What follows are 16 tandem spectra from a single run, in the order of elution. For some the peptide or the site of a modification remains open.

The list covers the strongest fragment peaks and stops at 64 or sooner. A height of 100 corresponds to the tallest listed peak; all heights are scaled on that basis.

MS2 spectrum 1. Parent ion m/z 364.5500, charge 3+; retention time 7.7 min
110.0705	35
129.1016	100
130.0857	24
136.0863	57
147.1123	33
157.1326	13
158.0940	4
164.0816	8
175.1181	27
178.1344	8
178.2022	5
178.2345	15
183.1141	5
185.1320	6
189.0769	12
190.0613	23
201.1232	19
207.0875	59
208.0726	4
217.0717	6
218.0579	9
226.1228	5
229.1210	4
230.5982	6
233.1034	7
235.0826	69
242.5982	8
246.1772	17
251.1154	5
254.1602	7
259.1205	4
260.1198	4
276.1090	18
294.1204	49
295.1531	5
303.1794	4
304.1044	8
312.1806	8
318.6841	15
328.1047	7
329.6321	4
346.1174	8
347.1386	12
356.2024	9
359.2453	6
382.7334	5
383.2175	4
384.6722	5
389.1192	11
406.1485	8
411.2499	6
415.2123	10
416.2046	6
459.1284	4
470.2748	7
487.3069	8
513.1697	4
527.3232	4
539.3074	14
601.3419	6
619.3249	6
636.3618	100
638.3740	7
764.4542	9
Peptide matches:
1. VEVKPQVHR (99%)
Fragment matches:
H immonium: 110.0705
y1-NH3: 158.0940
y1: 175.1181
a2: 201.1232
b2: 229.1210
y2-NH3: 295.1531
y2: 312.1806
y5++: 318.6841
y6++: 382.7334
y3: 411.2499
y4: 539.3074
y5: 636.3618
y6: 764.4542

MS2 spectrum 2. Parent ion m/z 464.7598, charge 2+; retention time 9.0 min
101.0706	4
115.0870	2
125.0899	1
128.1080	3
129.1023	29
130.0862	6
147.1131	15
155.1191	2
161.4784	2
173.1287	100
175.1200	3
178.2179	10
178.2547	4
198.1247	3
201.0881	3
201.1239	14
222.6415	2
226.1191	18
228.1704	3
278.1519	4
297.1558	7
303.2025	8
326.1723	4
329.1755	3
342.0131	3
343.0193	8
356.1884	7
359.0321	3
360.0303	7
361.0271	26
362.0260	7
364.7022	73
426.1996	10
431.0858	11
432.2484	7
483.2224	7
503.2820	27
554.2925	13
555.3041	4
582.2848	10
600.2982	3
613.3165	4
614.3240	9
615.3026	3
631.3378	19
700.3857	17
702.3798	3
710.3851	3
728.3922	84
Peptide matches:
1. TVPQAEGVK (98%)
Fragment matches:
Q immonium: 101.0706
y1-H2O: 129.1023
y1-NH3: 130.0862
y1: 147.1131
a2: 173.1287
int. PQ-CO: 198.1247
int. AE: 201.0881
b2: 201.1239
int. PQ: 226.1191
y2-H2O: 228.1704
int. PQA: 297.1558
y3: 303.2025
y7-NH3++: 356.1884
y7++: 364.7022
int. PQAE: 426.1996
y4: 432.2484
int. PQAEG: 483.2224
y5: 503.2820
int. PQAEGV: 582.2848
y6-NH3: 614.3240
y6: 631.3378
y7-H2O: 710.3851
y7: 728.3922

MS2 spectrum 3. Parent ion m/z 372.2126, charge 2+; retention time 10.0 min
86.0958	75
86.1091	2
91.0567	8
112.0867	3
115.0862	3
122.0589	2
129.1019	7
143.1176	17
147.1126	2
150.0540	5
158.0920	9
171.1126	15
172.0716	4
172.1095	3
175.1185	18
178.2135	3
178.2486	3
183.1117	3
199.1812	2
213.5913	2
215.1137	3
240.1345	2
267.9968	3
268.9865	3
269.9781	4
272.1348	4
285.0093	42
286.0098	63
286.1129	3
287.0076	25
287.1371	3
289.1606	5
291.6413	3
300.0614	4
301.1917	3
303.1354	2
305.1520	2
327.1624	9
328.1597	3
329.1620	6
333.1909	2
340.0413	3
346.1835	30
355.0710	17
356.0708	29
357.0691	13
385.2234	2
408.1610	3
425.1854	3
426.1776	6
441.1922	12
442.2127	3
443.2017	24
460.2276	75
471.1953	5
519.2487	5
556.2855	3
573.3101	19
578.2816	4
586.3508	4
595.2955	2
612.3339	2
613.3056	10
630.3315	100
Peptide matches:
1. IGINGGGR (98%)
Fragment matches:
L/I immonium: 86.0958
R-NH3 immonium: 112.0867
a2: 143.1176
y1-NH3: 158.0920
b2: 171.1126
int. NG: 172.0716
y1: 175.1185
y2-NH3: 215.1137
y3-NH3: 272.1348
int. NGGG: 286.1129
y3: 289.1606
y4: 346.1835
y5-NH3: 443.2017
y5: 460.2276
y6-NH3: 556.2855
y6: 573.3101
y7-NH3: 613.3056
y7: 630.3315

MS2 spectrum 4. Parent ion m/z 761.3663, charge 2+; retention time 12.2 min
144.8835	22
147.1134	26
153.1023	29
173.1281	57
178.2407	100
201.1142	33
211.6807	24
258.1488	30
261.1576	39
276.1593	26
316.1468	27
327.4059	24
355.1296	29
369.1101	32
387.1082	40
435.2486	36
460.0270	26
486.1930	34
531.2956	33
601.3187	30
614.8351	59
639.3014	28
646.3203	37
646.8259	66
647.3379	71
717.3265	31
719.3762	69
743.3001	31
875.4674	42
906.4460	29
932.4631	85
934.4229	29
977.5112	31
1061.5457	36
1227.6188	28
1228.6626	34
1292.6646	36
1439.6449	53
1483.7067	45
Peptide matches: no confident match

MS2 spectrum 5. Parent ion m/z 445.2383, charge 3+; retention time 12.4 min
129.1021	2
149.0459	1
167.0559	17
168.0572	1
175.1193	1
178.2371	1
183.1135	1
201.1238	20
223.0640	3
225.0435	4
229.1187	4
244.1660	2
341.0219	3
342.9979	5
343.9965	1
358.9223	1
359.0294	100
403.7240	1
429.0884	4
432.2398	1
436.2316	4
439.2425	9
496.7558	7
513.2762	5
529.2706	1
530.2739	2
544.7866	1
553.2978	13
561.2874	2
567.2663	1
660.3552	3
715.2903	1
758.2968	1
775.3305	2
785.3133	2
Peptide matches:
1. DILDAHRPPSGR (98%)
Fragment matches:
y1: 175.1193
a2: 201.1238
b2: 229.1187
y7++: 403.7240
y8++: 439.2425
y9++: 496.7558
y5: 513.2762
y10-NH3++: 544.7866
y10++: 553.2978

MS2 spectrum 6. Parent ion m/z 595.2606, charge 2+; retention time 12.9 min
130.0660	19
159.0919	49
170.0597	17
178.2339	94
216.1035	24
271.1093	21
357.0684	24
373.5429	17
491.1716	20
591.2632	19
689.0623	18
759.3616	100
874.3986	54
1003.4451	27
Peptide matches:
1. WEDPANSEGGK (90%)
Fragment matches:
W immonium: 159.0919
y6: 591.2632
y8: 759.3616
y9: 874.3986
y10: 1003.4451

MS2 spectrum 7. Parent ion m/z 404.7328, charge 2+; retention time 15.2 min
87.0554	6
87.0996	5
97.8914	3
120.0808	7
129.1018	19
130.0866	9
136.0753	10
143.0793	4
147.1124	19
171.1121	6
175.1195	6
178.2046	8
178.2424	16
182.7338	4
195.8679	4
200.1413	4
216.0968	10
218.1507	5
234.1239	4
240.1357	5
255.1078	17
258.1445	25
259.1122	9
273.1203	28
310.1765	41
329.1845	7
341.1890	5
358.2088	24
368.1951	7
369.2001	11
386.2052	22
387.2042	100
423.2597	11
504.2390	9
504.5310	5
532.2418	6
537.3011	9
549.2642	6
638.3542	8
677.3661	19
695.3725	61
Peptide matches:
1. IGTNLYK (98%)
Fragment matches:
N immonium: 87.0554
y1-H2O: 129.1018
y1-NH3: 130.0866
Y immonium: 136.0753
y1: 147.1124
b2: 171.1121
int. GTN-H2O: 255.1078
int. GTN: 273.1203
y2: 310.1765
int. TNL: 329.1845
a4: 358.2088
b4-H2O: 368.1951
b4: 386.2052
y3: 423.2597
y4: 537.3011
y5: 638.3542
y6-H2O: 677.3661
y6: 695.3725

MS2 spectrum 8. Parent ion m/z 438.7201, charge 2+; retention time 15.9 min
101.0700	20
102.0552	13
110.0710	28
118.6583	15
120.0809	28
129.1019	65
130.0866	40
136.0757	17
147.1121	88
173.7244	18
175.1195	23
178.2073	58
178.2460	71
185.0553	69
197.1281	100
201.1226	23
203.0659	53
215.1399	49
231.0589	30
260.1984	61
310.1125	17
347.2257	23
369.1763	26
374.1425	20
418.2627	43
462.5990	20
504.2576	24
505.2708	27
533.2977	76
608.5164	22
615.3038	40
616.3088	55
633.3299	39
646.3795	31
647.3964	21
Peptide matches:
1. DDLDASIK (95%)
Fragment matches:
y1-H2O: 129.1019
y1-NH3: 130.0866
y1: 147.1121
y4-NH3++: 201.1226
a2: 203.0659
b2: 231.0589
y2: 260.1984
y3: 347.2257
y4: 418.2627
y5: 533.2977
y6: 646.3795

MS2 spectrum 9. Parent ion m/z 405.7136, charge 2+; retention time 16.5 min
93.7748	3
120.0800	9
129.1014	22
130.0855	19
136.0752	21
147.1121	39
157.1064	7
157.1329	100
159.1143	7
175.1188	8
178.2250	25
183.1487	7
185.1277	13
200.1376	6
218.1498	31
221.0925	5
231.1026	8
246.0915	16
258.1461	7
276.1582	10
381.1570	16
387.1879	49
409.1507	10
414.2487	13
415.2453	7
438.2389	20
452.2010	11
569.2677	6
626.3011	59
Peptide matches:
1. ALGMGYAK (90%)
Fragment matches:
y1-H2O: 129.1014
y1-NH3: 130.0855
Y immonium: 136.0752
y1: 147.1121
a2: 157.1329
b2: 185.1277
y2-H2O: 200.1376
y2: 218.1498
int. GY: 221.0925
int. GMG: 246.0915
int. GMGY: 409.1507
y4: 438.2389
y5: 569.2677
y6: 626.3011

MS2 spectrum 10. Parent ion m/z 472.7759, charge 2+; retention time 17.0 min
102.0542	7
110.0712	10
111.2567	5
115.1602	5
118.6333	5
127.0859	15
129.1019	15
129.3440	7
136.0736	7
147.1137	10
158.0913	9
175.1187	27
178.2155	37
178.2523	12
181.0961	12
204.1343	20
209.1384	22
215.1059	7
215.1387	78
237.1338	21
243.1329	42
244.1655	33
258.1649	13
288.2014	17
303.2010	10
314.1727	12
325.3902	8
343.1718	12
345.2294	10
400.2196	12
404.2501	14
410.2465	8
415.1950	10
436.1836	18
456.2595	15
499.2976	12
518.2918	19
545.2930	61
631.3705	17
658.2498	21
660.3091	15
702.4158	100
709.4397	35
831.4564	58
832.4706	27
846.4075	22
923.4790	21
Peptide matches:
1. IEALNTVGK (95%)
Fragment matches:
E immonium: 102.0542
y1-H2O: 129.1019
y1: 147.1137
y2: 204.1343
a2: 215.1387
b2: 243.1329
y3: 303.2010
b3: 314.1727
int. ALNT: 400.2196
y4: 404.2501
y5: 518.2918
y6: 631.3705
y7: 702.4158
y8: 831.4564

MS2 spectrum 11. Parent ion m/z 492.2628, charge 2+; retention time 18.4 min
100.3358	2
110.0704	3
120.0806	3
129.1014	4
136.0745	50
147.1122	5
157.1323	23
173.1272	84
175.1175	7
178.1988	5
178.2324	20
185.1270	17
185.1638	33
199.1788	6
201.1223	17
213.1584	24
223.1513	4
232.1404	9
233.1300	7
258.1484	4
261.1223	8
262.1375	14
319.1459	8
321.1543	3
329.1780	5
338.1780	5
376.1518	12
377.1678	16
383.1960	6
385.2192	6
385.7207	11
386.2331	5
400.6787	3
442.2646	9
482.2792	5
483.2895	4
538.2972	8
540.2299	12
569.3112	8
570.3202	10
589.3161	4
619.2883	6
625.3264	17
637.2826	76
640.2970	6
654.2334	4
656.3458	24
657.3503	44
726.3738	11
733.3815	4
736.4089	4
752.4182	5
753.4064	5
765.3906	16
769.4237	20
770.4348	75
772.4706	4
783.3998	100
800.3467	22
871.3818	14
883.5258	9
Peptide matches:
1. SLGTSSIYR (90%)
Fragment matches:
Y immonium: 136.0745
a2: 173.1272
y1: 175.1175
b2: 201.1223
b3: 258.1484
y2-NH3: 321.1543
y2: 338.1780
y7-H2O++: 383.1960
y4: 538.2972
y5: 625.3264
y6: 726.3738
y7-H2O: 765.3906
y7: 783.3998

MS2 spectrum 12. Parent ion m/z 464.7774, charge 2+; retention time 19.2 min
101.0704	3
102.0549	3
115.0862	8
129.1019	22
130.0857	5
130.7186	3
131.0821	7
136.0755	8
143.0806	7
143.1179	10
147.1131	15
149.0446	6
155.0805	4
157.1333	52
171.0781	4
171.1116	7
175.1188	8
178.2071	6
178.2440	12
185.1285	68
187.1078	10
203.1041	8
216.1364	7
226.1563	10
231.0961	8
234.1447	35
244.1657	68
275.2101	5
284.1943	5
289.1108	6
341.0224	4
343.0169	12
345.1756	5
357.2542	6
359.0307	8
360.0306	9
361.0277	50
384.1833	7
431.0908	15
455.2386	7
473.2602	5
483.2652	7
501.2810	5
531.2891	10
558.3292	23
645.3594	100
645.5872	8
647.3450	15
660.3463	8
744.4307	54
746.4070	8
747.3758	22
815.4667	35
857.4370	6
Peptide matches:
1. LAVSGGSLPK (98%)
Fragment matches:
y1-H2O: 129.1019
y1-NH3: 130.0857
int. AV-CO: 143.1179
y1: 147.1131
a2: 157.1333
int. AV: 171.1116
b2: 185.1285
int. VS: 187.1078
y2-H2O: 226.1563
y2: 244.1657
b3: 284.1943
y3: 357.2542
y6: 558.3292
y7: 645.3594
y8: 744.4307
y9: 815.4667

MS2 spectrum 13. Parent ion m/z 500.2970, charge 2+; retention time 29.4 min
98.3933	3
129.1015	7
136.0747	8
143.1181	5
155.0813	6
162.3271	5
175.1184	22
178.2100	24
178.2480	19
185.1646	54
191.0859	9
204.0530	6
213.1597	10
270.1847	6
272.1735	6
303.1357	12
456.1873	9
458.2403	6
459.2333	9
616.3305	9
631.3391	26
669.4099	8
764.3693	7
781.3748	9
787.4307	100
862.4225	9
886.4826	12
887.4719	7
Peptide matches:
1. LVGVEEVVR (85%)
Fragment matches:
y1: 175.1184
a2: 185.1646
b2: 213.1597
b3: 270.1847
y5: 631.3391
y7: 787.4307

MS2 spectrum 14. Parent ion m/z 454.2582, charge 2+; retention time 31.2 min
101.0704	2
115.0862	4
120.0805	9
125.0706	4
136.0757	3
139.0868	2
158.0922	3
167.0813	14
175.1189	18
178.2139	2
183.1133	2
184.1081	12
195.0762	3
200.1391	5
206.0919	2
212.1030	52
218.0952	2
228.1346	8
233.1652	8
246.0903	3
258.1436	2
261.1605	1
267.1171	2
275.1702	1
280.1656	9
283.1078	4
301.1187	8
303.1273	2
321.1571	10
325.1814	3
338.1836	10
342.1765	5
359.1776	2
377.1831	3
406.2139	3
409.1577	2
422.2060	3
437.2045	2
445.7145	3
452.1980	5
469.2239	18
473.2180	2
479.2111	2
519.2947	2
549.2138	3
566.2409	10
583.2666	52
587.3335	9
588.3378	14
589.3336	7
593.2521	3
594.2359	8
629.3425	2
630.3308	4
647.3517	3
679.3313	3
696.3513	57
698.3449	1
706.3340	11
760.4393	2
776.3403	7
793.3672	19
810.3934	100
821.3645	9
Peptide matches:
1. FLQIMQK (80%)
Fragment matches:
Q immonium: 101.0704
F immonium: 120.0805
a2: 233.1652
y2-NH3: 258.1436
b2: 261.1605
y2: 275.1702
y3: 406.2139
y4: 519.2947
y5-NH3: 630.3308
y5: 647.3517
y6: 760.4393

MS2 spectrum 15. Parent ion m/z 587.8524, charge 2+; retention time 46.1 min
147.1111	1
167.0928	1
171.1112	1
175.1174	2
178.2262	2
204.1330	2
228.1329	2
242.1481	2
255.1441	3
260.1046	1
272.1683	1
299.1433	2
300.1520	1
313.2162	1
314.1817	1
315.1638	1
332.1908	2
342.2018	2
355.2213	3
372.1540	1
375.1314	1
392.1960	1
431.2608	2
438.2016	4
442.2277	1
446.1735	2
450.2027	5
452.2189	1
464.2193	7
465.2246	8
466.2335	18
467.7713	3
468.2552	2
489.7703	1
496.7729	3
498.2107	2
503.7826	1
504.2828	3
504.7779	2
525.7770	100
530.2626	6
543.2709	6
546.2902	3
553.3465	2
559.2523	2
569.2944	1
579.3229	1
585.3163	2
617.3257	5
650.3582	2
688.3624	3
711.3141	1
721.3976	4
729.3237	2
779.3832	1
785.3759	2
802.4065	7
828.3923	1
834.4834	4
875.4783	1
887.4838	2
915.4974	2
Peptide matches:
1. LGAVLAAVAAYR (90%)
Fragment matches:
b2: 171.1112
y1: 175.1174
b3: 242.1481
y3-NH3: 392.1960
y5: 579.3229
y6: 650.3582
y7: 721.3976
y8: 834.4834
Another precursor seems to contribute: MQDAITSVINAADVQGK/3 at m/z 587.63, with y1 147.1111, y2 204.1330, b2 260.1046, y3 332.1908, b3 375.1314, y4 431.2608, b5 559.2523, y6 617.3257, y7 688.3624

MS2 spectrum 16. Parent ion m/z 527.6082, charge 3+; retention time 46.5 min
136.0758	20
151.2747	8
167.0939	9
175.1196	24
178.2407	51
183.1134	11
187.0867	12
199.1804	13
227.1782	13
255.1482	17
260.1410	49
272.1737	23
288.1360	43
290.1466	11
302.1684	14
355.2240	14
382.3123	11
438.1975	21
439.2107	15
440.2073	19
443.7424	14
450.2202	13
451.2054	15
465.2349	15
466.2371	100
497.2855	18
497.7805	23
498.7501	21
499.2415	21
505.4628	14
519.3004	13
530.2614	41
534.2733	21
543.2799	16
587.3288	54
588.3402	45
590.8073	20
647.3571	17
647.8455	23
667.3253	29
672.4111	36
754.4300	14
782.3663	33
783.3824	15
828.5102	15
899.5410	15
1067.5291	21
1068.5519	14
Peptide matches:
1. TWLLATLDHPEER (95%)
Fragment matches:
y1: 175.1196
a2: 260.1410
b2: 288.1360
y7-H2O++: 439.2107
y8++: 498.7501
y4: 530.2614
y9++: 534.2733
y10++: 590.8073
y11++: 647.3571
y5: 667.3253
y9: 1067.5291

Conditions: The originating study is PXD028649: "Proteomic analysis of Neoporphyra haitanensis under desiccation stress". Biological source: Pyropia haitanensis. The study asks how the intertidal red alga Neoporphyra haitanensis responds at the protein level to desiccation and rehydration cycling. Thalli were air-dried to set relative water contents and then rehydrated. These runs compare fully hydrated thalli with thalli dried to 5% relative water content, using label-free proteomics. Recorded for this sample: material: thalli; treatment: desiccation to 5% relative water content. The digestion used trypsin. Mass spectrometer: Orbitrap Fusion Lumos. Fragmentation method: HCD.